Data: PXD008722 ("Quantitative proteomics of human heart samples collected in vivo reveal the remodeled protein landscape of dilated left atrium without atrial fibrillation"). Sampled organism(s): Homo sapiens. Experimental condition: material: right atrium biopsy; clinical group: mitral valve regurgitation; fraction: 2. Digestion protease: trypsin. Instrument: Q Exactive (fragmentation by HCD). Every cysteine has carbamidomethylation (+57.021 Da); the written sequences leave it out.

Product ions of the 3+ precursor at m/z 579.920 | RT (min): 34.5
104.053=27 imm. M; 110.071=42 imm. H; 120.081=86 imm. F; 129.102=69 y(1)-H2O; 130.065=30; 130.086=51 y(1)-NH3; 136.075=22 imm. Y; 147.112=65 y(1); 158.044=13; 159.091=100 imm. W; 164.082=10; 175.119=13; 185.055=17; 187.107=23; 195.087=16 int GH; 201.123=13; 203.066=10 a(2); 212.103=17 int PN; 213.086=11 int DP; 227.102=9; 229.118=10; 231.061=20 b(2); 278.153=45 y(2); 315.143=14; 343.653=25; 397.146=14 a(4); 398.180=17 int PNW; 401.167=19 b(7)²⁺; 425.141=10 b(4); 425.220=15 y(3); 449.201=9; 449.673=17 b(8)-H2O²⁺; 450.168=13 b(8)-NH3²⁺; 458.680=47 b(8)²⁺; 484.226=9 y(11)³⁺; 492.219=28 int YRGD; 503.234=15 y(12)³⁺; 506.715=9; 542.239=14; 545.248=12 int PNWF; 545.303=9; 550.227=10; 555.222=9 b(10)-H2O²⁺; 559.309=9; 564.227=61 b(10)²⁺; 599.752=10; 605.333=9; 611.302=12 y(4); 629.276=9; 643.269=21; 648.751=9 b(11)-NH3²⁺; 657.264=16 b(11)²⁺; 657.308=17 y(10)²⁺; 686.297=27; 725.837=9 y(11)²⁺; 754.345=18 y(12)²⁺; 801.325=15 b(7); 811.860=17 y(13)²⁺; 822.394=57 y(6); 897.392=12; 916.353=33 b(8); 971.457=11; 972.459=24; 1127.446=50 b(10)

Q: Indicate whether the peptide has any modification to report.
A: Yes. Present: deamidation on N1.

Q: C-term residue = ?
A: K, lysine.

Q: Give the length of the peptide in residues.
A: The peptide has 14 residues.

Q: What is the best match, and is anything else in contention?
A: N[Deamidated]DGHYRGDPNWFMK (confident)